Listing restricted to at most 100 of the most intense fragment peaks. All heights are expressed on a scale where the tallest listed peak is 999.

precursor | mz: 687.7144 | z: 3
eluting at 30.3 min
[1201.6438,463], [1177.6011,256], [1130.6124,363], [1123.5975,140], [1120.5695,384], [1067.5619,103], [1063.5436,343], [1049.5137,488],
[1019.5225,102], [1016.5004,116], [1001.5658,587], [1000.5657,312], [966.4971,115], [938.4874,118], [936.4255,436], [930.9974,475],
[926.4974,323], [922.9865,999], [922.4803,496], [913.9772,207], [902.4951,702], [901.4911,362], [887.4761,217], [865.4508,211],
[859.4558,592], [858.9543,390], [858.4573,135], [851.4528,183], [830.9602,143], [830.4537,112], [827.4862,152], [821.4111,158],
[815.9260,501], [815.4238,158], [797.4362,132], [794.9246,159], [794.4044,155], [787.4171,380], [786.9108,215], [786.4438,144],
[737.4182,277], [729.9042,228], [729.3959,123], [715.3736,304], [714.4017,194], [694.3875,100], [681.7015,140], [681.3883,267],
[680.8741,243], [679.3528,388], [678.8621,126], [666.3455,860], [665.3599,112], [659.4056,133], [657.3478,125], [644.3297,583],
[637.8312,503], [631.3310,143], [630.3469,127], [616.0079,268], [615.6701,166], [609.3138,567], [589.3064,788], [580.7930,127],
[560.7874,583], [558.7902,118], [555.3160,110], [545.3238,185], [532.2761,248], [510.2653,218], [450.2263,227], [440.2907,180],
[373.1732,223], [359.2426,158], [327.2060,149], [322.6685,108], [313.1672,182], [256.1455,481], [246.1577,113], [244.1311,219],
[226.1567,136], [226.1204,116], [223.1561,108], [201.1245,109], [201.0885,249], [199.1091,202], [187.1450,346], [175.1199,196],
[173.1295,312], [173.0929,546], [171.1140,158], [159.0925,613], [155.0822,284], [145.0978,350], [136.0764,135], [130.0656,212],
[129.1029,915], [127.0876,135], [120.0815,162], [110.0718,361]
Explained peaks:
136.0764	imm. Y
159.0925	imm. W
173.1295	a2
175.1199	y1
201.1245	b2
359.2426	y3
630.3469	y11^2
680.8741	y12^2
681.7015	precursor-H2O^3
737.4182	y13^2
794.9246	b15^2
830.4537	y14^2
830.9602	y14^2 13C
858.9543	y15^2
859.4558	y15^2 13C
887.4761	y16^2
922.4803	y17-NH3^2
922.9865	y17-NH3^2 13C
930.9974	y17^2
Hits:
* SLSGGWLTYAPVARENALR (90%)
PTMs: none
Chemical formula: C92H145N27O27
Theoretical neutral mass: 2060.0803 Da
Precursor mass error: +19.9 ppm
Share of listed intensity explained: 21%
Bond coverage: 10 of 18
Taxon: Acididesulfobacillus acetoxydans
Measured neutral mass: 2060.121 Da
Residues whose order the peaks leave open: S1-L2, Y9-E15, A17-L18
Probably co-isolated: TAAEVDQLWLAR (2+, m/z 686.87): b2 173.0929, b3 244.1311, y2 246.1577, b4 373.1732, y4 545.3238, y7 901.4911, y8 1000.5657

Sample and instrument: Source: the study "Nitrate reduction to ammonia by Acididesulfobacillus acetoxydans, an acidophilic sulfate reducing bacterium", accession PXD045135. Taxonomy: Acididesulfobacillus acetoxydans. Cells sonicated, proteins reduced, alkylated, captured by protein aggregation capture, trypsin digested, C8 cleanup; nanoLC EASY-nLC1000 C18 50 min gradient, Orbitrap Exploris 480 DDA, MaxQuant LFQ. Experimental condition: strain: DSM 29876; material: cells; medium: anoxic basal medium with glycerol and yeast extract; time: mid-exponential phase; treatment: sulfate as electron acceptor (20 mM sulfate). Protein cleavage by trypsin. The fragmentation method was HCD, and the measurements were made on Orbitrap Exploris 480.